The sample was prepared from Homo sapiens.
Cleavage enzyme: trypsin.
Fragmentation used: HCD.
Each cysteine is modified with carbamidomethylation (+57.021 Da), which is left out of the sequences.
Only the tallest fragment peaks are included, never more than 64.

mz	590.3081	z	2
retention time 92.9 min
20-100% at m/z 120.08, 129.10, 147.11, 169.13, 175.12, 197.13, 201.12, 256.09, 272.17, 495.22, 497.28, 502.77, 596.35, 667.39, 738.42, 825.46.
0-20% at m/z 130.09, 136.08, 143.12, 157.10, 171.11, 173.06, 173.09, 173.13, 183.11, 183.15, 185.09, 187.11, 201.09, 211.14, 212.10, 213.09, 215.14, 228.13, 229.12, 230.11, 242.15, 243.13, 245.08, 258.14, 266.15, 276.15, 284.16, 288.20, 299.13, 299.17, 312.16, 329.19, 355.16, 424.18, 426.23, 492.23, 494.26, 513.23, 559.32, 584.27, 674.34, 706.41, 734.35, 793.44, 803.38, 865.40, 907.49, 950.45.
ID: (+43.01)-DPVSAAVPAPGR [99%]
Chemical formula: C50H82N16O17; Bond coverage: 8 of 11; Observed mass: 1178.602 Da
Peak annotations: 143.12 int(AV-CO); 169.13 int(PV-CO); 171.11 int(AV); 175.12 y(1); 187.11 int(VS); 197.13 int(PV); 212.10 int(SAA-H2O); 230.11 int(SAA); 242.15 int(AAV); 256.09 b(2); 258.14 int(VSA); 266.15 int(PAP); 284.16 int(PVS); 312.16 y(3)-NH3; 329.19 y(3); 355.16 b(3); 424.18 b(4)-H2O; 426.23 int(PVSAA); 495.22 b(5)-H2O; 497.28 y(5); 502.77 y(11)-NH3^2; 513.23 b(5); 584.27 b(6); 596.35 y(6); 667.39 y(7); 738.42 y(8); 825.46 y(9); 907.49 y(10)-NH3